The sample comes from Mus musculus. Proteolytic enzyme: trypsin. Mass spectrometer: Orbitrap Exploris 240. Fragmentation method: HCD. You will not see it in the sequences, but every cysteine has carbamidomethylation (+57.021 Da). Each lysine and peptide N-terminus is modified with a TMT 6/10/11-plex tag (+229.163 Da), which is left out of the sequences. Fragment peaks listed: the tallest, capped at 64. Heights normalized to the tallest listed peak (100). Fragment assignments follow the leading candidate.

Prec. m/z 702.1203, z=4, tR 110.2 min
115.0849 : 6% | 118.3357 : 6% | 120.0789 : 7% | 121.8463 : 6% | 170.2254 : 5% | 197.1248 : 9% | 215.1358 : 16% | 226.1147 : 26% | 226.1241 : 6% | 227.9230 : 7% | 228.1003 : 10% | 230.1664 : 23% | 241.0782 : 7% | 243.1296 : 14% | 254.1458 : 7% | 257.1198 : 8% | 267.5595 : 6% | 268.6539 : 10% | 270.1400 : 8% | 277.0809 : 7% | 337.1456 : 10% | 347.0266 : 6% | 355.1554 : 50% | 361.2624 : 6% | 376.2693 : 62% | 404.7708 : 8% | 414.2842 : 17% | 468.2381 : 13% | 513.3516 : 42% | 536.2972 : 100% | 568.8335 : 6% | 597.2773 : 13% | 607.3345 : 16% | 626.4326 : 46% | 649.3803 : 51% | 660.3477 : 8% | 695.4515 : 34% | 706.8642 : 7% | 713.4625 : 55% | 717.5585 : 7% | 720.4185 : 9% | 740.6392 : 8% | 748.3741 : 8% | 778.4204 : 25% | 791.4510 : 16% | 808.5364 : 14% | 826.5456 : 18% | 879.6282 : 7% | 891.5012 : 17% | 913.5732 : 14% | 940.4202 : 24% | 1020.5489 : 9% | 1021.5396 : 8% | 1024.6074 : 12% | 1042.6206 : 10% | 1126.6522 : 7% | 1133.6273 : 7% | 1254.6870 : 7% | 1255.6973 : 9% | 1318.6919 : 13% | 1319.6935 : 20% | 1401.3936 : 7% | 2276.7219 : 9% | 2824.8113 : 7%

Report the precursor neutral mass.
Mass (neutral) 2804.452 Da, computed as (m/z − 1.00728) × 4.

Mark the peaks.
{"y1 +K": 376.2693, "y2 +C": 536.2972, "y2++": 268.6539, "y3 +L": 649.3803, "y4 +E": 778.4204, "y5 +L": 891.5012, "y6 +E": 1020.5489, "y7 +L": 1133.6273, "b2 +IA": 414.2842, "b3 +V": 513.3516, "b4 +L": 626.4326, "b5 +S": 713.4625, "b6 +L": 826.5456, "b7 +S": 913.5732, "b8 +E": 1042.6206, "b10 +M[Oxidation]E": 1318.6919, "b5-H2O": 695.4515, "b6-H2O": 808.5364, "b8-H2O": 1024.6074, "b10-CH4SO": 1254.6870, "internal EL-CO": 215.1358, "internal PQ": 226.1147, "internal EL": 243.1296, "internal EM[Oxidation]": 277.0809, "internal EPQ-H2O": 337.1456, "internal EPQ": 355.1554, "internal PQEL": 468.2381, "internal PQELE": 597.2773, "cleaved tag": 230.1664, "b10-CH4SO iso1": 1255.6973, "b10 iso1": 1319.6935}

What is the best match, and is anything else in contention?
#1 IAVLSLSEM[Oxidation]EPQELELELCK, probability 0.99

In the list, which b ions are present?
b2, b3, b4, b5, b6, b7, b8 and b10.